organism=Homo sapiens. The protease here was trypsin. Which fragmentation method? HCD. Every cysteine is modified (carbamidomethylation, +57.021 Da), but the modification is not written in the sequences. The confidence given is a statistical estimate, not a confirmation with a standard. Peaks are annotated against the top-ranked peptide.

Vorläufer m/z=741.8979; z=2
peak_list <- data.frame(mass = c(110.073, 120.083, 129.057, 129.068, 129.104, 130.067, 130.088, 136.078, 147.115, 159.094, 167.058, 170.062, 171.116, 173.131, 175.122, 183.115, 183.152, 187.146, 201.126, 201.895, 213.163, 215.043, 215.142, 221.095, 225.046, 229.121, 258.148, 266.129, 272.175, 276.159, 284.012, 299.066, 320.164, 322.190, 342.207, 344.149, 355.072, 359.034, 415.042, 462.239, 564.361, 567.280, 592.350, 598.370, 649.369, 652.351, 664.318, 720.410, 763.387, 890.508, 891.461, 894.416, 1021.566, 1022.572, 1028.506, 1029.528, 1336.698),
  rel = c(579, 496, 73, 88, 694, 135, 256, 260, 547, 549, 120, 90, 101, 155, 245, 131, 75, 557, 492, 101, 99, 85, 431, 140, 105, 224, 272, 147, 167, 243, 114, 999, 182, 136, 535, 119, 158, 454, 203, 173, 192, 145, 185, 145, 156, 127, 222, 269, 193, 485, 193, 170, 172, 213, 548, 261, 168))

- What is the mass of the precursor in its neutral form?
  Computed: 1481.781 Da. Method: (m/z − 1.00728) × 2.

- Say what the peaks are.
  - y1 +K, 147.12
- y2 +Q[Deamidated], 276.16
- y3 +W, 462.24
- y5 +AM, 664.32
- y6 +V, 763.39
- y7 +Q, 891.46
- y8 +H, 1028.51
- b2 +LD, 229.12
- b3 +I, 342.21
- b5 +LH, 592.35
- b6 +Q, 720.41
- b8 +VA, 890.51
- b9 +M, 1021.57
- b11 +WQ[Deamidated], 1336.70
- y1-H2O, 129.10
- y1-NH3, 130.09
- y2-H2O, 258.15
- a2, 201.13
- int VA, 171.12
- int HQ, 266.13
- imm H, 110.07
- imm W, 159.09
- b9+i, 1022.57

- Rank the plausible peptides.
  1. LDILHQVAMWQ[Deamidated]K (very high)